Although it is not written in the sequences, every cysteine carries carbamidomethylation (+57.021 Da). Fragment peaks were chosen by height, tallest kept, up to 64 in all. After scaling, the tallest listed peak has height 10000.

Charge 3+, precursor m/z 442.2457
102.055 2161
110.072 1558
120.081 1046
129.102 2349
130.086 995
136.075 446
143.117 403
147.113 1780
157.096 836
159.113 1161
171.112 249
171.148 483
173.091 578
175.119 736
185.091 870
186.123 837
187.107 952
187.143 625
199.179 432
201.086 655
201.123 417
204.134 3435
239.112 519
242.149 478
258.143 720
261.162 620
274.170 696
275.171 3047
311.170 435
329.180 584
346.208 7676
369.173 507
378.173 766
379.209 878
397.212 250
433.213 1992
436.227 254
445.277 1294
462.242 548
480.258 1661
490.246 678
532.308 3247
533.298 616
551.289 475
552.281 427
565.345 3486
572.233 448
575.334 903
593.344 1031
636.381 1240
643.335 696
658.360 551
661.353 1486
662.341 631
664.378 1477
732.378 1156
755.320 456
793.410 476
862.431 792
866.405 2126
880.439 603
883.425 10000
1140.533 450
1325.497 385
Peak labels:
346.208,y4
565.345,a5
204.134,y2
532.308,y6
275.171,y3
129.102,y1-H2O
102.055,imm(E)
147.113,y1
480.258,b4
110.072,imm(H)
661.353,y7
664.378,b6
445.277,y5
636.381,a6
732.378,y8
593.344,b5
130.086,y1-NH3
187.107,y2-NH3
575.334,b5-H2O
379.209,b3
186.123,y2-H2O
862.431,b8-H2O
258.143,y3-NH3
643.335,y7-H2O
201.086,int(AE)
533.298,y11-H2O^2
880.439,b8
329.180,y4-NH3
173.091,int(AE-CO)
462.242,b4-H2O
239.112,int(HT)
242.149,b2
793.410,b7
143.117,int(VA-CO)
397.212,b7^2
171.112,int(VA)
Possible peptides:
- LQHTLAESVAAGK (99%)
Modified residues: none; Calculated mass: 1323.7147 Da; Precursor error: +0.5 ppm; Share of listed intensity explained: 64%; Bond coverage: 11 of 12; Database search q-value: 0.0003; Measured neutral mass: 1323.715 Da

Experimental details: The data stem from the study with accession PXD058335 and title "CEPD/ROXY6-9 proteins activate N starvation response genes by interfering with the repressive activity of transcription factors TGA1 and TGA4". The sample was taken from Arabidopsis thaliana. Conditions of this sample: strain: Col-0; material: root; treatment: biotin 150 µM, 1 h; extract: streptavidin pull-down of biotinylated proteins. Proteins were digested with trypsin. Acquisition was done on Q Exactive HF. Charge deconvolution was applied to those fragments whose charge was readable.